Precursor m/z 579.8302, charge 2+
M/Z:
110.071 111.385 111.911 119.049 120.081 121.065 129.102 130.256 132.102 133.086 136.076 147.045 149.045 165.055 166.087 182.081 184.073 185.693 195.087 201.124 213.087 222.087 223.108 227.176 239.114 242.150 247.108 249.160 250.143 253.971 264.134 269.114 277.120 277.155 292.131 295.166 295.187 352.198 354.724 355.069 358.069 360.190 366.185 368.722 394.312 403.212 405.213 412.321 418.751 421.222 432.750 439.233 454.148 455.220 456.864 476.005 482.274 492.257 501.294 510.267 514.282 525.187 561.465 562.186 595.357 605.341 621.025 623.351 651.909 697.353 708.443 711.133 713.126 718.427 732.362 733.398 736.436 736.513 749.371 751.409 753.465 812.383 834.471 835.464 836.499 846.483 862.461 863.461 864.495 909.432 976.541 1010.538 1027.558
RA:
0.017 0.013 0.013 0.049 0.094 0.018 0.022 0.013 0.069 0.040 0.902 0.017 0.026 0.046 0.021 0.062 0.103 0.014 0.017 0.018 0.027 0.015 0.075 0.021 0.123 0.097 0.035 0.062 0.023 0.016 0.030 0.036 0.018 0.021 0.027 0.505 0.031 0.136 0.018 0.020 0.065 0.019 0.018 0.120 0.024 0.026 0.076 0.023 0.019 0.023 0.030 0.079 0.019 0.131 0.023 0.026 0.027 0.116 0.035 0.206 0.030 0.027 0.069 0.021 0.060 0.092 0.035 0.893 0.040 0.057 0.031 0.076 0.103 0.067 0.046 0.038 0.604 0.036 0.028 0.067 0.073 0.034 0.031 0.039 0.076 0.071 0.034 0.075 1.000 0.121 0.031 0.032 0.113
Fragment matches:
132.102: y1 +I
295.166: y2 +Y
239.114: b2 +TH
352.198: b3 +I
439.233: b4 +S
510.267: b5 +A
623.351: b6 +L
736.436: b7 +L
368.722: b7^2
864.495: b8 +Q
432.750: b8^2
1027.558: b9 +Y
514.282: b9^2
277.155: y2-H2O
405.213: y3-H2O
421.222: b4-H2O
492.257: b5-H2O
605.341: b6-H2O
718.427: b7-H2O
846.483: b8-H2O
1010.538: b9-NH3
482.274: a5
595.357: a6
708.443: a7
836.499: a8
201.124: internal IS
227.176: internal LL
242.150: internal LQ
264.134: internal QY-CO
292.131: internal QY
110.071: imm(H)
136.076: imm(Y)
Candidate peptides: {"THISALLQYI": "firm, 99%"}
PTMs: none | Elemental formula: C54H87N13O15 | Monoisotopic mass: 1157.6445 Da | Mass error: +1.2 ppm | Matched intensity: 70% | Backbone bonds with an ion: 8 of 9 | Taxon: Homo sapiens | Precursor neutral mass: 1157.646 Da | Stretches of unproven order: T1-H2

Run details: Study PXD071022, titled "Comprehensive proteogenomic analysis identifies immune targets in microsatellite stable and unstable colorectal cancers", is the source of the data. Organism(s): Homo sapiens. The sample: material: primary tumor tissue (colon); clinical group: colorectal adenocarcinoma; extract: HLA class I peptides (W6/32 immunoprecipitation). The spectra come from peptides that were not subjected to protease digestion. Recorded on Orbitrap Ascend.